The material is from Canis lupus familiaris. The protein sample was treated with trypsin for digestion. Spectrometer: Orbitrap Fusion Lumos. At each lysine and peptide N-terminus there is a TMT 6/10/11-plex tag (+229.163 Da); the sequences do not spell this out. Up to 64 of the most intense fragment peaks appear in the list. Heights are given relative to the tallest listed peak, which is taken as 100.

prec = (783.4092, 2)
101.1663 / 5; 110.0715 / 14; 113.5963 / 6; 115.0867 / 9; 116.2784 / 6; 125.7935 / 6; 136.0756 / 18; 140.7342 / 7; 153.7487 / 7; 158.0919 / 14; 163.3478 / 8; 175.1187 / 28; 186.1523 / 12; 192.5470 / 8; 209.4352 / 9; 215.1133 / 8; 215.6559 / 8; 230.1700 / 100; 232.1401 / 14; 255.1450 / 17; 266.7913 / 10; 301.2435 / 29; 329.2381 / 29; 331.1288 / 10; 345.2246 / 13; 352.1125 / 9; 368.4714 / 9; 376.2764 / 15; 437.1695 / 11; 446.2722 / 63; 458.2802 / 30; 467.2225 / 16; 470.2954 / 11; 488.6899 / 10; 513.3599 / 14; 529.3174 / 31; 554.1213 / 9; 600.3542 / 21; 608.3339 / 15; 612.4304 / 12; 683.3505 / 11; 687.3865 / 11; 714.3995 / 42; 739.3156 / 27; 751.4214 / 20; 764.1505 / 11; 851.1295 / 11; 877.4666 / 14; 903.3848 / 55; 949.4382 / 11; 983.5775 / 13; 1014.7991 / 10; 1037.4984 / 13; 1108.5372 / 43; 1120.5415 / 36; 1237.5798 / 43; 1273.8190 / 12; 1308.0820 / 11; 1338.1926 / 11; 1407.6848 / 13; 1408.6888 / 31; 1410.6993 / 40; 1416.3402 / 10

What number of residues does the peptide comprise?
12 residues in total.

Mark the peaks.
175.1187 (y1 +R), 232.1401 (y2 +G), 345.2246 (y3 +I), 446.2722 (y4 +T), 1037.4984 (y9), 1108.5372 (y10 +A), 1237.5798 (y11 +E), 329.2381 (b1 +V), 458.2802 (b2 +E), 529.3174 (b3 +A), 600.3542 (b4 +A), 714.3995 (b5 +N), 877.4666 (b6 +Y), 1120.5415 (b8 +QD), 158.0919 (y1-NH3), 215.1133 (y2-NH3), 949.4382 (y8-NH3), 301.2435 (a1), 136.0756 (imm. Y), 230.1700 (cleaved tag)

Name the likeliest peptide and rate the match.
VEAANYQDTIGR
Assignment confidence: 99%

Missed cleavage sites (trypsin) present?
The peptide contains none.